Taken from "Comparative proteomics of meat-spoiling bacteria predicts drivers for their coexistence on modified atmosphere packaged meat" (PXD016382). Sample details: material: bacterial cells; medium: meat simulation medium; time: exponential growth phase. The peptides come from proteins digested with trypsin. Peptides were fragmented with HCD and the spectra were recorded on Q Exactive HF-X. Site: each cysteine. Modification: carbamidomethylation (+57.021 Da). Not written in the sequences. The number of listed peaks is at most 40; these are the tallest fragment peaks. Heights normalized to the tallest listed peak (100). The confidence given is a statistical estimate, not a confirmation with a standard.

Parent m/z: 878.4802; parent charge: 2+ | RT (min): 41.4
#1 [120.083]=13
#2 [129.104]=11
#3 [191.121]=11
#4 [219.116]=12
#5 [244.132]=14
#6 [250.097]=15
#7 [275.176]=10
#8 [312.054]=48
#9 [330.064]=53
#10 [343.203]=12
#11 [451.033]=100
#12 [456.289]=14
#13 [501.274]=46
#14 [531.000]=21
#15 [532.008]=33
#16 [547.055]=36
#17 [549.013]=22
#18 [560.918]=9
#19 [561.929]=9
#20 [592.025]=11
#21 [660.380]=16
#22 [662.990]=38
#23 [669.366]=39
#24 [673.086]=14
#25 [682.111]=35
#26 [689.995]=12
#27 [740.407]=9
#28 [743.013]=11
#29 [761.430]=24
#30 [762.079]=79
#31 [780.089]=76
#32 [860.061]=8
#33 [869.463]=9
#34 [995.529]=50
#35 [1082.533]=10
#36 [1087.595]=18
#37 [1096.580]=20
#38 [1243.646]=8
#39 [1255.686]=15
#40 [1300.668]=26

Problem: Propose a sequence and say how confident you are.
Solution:
1. KDVLGFTPSAAPAPEQK (0.99)

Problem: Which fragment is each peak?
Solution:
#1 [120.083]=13 F immonium
#2 [129.104]=11 y1-18
#3 [191.121]=11 ?
#4 [219.116]=12 ?
#5 [244.132]=14 b2
#6 [250.097]=15 ?
#7 [275.176]=10 y2
#8 [312.054]=48 ?
#9 [330.064]=53 ?
#10 [343.203]=12 b3
#11 [451.033]=100 ?
#12 [456.289]=14 b4
#13 [501.274]=46 y4
#14 [531.000]=21 ?
#15 [532.008]=33 ?
#16 [547.055]=36 ?
#17 [549.013]=22 ?
#18 [560.918]=9 ?
#19 [561.929]=9 ?
#20 [592.025]=11 ?
#21 [660.380]=16 b6
#22 [662.990]=38 ?
#23 [669.366]=39 y6
#24 [673.086]=14 ?
#25 [682.111]=35 ?
#26 [689.995]=12 ?
#27 [740.407]=9 y7
#28 [743.013]=11 ?
#29 [761.430]=24 b7
#30 [762.079]=79 ?
#31 [780.089]=76 ?
#32 [860.061]=8 ?
#33 [869.463]=9 ?
#34 [995.529]=50 y10
#35 [1082.533]=10 ?
#36 [1087.595]=18 b11
#37 [1096.580]=20 y11
#38 [1243.646]=8 y12
#39 [1255.686]=15 b13
#40 [1300.668]=26 y13